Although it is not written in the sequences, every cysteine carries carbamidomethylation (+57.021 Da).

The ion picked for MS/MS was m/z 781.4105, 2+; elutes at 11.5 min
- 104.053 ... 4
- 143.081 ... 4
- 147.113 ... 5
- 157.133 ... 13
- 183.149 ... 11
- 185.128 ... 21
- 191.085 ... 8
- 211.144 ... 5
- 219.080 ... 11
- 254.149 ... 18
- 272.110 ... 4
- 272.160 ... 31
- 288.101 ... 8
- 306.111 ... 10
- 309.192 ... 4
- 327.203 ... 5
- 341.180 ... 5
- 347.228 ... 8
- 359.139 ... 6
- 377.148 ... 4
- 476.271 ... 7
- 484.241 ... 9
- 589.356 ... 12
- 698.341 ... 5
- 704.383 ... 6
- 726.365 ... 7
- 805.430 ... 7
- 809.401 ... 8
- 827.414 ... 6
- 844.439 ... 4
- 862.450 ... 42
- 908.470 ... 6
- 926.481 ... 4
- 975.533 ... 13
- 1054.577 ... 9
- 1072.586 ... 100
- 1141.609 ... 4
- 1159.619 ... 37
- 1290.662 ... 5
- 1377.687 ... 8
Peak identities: 147.11 is y1 +K | 347.23 is y3 +TV | 476.27 is y4 +E | 589.36 is y5 +L | 704.38 is y6 +D | 805.43 is y7 +T | 862.45 is y8 +G | 975.53 is y9 +I | 1072.59 is y10 +P | 1159.62 is y11 +S | 1290.66 is y12 +M | 1377.69 is y13 +S | 185.13 is b2 +LA | 272.16 is b3 +S | 844.44 is y8-H2O | 1054.58 is y10-H2O | 1141.61 is y11-H2O | 254.15 is b3-H2O | 157.13 is a2 | 183.15 is internal-PI-CO | 191.09 is internal-SM-CO | 211.14 is internal-PI | 219.08 is internal-SM | 288.10 is internal-SMS-H2O | 306.11 is internal-SMS | 377.15 is internal-ASMS | 484.24 is internal-PIGTD | 104.05 is imm M
What it could be:
* LASMSPIGTDLETVK - near certain
Elemental formula: C67H116N16O24S
Calculated mass: 1560.8069 Da
Mass error: -0.3 ppm
Explained intensity: 87%

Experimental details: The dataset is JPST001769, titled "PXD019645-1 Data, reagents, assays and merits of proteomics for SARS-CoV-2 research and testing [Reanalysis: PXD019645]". Digestion enzyme: trypsin. Acquired on Orbitrap Fusion Lumos.